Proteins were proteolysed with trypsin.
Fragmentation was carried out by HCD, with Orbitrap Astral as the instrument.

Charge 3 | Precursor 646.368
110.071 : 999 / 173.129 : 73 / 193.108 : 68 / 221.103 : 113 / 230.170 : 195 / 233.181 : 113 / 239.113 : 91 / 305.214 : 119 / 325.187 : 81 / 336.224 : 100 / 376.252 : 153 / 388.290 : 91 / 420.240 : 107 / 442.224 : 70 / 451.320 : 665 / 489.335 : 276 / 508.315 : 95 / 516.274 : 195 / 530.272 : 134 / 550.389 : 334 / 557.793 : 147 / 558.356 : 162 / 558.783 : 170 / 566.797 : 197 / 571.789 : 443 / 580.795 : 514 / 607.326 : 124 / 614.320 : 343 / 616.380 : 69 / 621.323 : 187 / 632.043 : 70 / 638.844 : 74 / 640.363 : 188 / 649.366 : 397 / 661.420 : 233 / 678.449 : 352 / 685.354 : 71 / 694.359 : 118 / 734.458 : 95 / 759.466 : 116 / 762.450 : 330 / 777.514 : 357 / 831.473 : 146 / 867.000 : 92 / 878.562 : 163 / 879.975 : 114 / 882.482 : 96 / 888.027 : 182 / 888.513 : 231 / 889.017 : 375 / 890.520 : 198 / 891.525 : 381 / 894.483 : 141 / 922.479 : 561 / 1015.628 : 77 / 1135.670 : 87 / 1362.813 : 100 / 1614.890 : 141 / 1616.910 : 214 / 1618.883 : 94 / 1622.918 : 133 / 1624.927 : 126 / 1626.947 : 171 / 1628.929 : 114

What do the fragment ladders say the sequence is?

A neutral mass of 1936.082 Da follows from the precursor at m/z 646.368 with charge 3+.

Reading from the C-terminal end, the y series starts at water plus a proton (19.018):
y1 451.320: +432.302 = K(+304.21)
y2 550.389: +99.069 = V
y3 678.449: +128.060 = Q
y4 777.514: +99.065 = V
y5 878.562: +101.048 = T
y6 1015.628: +137.066 = H
What is left from the last y ion to MH+: 921.46 = an unassigned stretch

Take a proton (1.007) as the start and read the b series from the N-terminus:
b1 376.252: +375.245 = A with the terminal +304.21
b2 489.335: +113.083 = L/I
b3 649.366: +160.031 = C(+57.02)
b4 762.450: +113.084 = L/I
b5 922.479: +160.029 = C(+57.02)

The peptide (+304.21)-ALC(+57.02)LC(+57.02)HTVQVK(+304.21) is the match, with a theoretical mass of 1936.088 Da. Caveat: nothing in these steps tells L from I.

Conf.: secure
Ions assigned: 451.320 (y1) | 550.389 (y2) | 678.449 (y3) | 777.514 (y4) | 878.562 (y5) | 1015.628 (y6) | 508.315 (y6^2) | 376.252 (b1) | 489.335 (b2) | 649.366 (b3) | 762.450 (b4) | 922.479 (b5) | 530.272 (b6^2) | 580.795 (b7^2) | 694.359 (b9^2) | 661.420 (y3-NH3) | 571.789 (b7-H2O^2) | 621.323 (b8-H2O^2) | 685.354 (b9-H2O^2) | 734.458 (a4) | 894.483 (a5) | 640.363 (precursor-H2O^3) | 221.103 (int(HT-H2O)) | 239.113 (int(HT)) | 110.071 (H immonium) | 305.214 (tag ion)